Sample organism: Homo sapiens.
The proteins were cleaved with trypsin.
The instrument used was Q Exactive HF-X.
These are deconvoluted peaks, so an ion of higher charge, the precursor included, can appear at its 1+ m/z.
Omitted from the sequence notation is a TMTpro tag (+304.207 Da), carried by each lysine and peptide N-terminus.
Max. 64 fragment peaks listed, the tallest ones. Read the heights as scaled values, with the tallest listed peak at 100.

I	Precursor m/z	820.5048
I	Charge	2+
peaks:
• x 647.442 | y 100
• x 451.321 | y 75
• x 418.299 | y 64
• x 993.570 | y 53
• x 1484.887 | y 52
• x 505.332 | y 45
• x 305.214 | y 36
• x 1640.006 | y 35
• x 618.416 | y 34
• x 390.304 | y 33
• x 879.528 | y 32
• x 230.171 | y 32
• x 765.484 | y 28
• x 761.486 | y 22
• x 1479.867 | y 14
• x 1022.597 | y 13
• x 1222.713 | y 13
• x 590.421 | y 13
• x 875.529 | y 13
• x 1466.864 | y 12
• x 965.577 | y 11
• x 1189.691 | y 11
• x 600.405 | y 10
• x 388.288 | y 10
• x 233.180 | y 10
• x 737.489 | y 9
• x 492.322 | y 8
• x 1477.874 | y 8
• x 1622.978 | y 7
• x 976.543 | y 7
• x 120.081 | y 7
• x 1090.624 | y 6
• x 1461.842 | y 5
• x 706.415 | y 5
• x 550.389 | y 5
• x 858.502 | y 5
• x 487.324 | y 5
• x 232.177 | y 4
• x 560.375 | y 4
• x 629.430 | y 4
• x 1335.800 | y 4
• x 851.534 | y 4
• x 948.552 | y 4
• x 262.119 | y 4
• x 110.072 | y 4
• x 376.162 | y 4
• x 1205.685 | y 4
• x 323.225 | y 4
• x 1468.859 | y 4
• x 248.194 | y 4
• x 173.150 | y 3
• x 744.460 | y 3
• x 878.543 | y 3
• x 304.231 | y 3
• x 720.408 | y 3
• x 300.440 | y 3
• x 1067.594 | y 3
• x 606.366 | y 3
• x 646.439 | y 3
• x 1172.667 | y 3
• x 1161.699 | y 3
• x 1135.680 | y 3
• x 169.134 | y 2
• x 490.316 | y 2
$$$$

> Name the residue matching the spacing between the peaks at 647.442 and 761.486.
Delta = 114.044; match: asparagine (N) (residue mass 114.043).

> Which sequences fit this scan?
1. ISLFNNPVK, 0.99

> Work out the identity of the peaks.
y3 647.442; y1 451.321; b1 418.299; b6 993.570; b2 505.332; whole tag 305.214; prec 1640.006; b3 618.416; a1 390.304; b5 879.528; b4 765.484; y4 761.486; y6 1022.597; y8 1222.713; a3 590.421; y5 875.529; a6 965.577; b8 1189.691; b3-H2O 600.405; a4 737.489; b6-NH3 976.543; Imm-F 120.081; b7 1090.624; y2 550.389; y5-NH3 858.502; b2-H2O 487.324; y3-H2O 629.430; a5 851.534; int(FN) 262.119; int(FNN) 376.162; y8-NH3 1205.685; y4-NH3 744.460; b8-NH3 1172.667; a8 1161.699; y7 1135.680

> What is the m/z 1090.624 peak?
The peak at m/z 1090.624 belongs to b7, i.e. the first 7 residues (ISLFNNP), charge 1+.

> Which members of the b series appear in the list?
b1, b2, b3, b4, b5, b6, b7 and b8.

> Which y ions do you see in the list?
y1, y2, y3, y4, y5, y6, y7 and y8.

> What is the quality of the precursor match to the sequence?
The m/z should be 820.5050 in theory, so the error is -0.2 ppm.